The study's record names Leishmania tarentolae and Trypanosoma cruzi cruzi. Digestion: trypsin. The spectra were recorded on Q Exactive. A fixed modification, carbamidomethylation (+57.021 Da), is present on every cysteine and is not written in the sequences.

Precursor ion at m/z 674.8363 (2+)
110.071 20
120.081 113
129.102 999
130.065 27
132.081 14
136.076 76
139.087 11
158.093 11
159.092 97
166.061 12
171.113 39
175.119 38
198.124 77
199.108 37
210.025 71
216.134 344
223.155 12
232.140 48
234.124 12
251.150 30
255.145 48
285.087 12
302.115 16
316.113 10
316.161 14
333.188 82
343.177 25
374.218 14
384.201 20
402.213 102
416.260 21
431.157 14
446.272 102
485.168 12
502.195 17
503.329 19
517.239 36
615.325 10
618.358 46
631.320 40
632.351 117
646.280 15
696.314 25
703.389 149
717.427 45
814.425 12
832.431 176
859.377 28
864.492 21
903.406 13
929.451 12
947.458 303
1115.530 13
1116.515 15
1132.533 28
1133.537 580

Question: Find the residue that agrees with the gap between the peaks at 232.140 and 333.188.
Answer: Here the gap is 101.048, a match for threonine (T) with its residue mass of 101.048.

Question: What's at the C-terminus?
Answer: The residue is arginine (R).

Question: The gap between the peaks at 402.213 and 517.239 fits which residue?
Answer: Measured gap 115.026 versus residue mass 115.027: a match to aspartate (D).

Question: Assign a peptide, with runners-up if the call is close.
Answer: SKWDEAWLTGR (prob. 99%)

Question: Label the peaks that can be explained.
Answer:
175.12: y1
232.14: y2
333.19: y3
446.27: y4
632.35: y5
703.39: y6
832.43: y7
947.46: y8
1133.54: y9
631.32: y10++
216.13: b2
402.21: b3
517.24: b4
646.28: b5
903.41: b7
158.09: y1-NH3
316.16: y3-NH3
615.33: y5-NH3
814.43: y7-H2O
929.45: y8-H2O
1115.53: y9-H2O
1116.52: y9-NH3
198.12: b2-H2O
199.11: b2-NH3
384.20: b3-H2O
374.22: a3
302.12: int(WD)
316.11: int(DEA)
431.16: int(WDE)
502.20: int(WDEA)
159.09: imm(W)

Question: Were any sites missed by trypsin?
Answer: Yes, 1: after K2.

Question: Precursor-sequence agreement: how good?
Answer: That is an error of +0.7 ppm, since the calculated m/z is 674.8359.